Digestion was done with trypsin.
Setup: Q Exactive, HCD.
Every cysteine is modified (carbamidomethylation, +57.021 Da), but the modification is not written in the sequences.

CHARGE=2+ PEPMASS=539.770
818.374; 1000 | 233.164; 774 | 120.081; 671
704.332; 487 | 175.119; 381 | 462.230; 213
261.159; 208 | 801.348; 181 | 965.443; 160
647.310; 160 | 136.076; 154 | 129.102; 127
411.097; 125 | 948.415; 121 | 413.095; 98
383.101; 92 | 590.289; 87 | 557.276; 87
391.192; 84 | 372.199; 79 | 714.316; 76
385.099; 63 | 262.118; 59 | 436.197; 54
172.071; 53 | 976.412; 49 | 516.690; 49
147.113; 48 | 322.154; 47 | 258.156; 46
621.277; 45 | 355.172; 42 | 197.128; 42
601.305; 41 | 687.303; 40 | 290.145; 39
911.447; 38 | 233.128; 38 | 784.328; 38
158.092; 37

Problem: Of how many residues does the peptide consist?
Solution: Residue count: 10.

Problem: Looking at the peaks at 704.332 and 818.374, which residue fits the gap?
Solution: Gap: 114.042 | Match: asparagine (N) | Residue mass: 114.043

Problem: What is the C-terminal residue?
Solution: R, arginine.

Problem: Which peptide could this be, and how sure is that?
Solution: LFNGGQATDR
Confidence in the match: very high

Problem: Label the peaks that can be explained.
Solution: 120.081 (imm. F) | 158.092 (y1-NH3) | 172.071 (int. NG) | 175.119 (y1) | 233.164 (a2) | 261.159 (b2) | 262.118 (int. FN) | 290.145 (y2) | 391.192 (y3) | 462.230 (y4) | 590.289 (y5) | 647.310 (y6) | 687.303 (y7-NH3) | 704.332 (y7) | 801.348 (y8-NH3) | 818.374 (y8) | 948.415 (y9-NH3) | 965.443 (y9)

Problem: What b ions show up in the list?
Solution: b2.

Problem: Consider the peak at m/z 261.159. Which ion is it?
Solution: The signal at m/z 261.159 is annotated b2: the first 2 residues (LF), charge 1+.

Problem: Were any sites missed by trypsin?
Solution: Zero.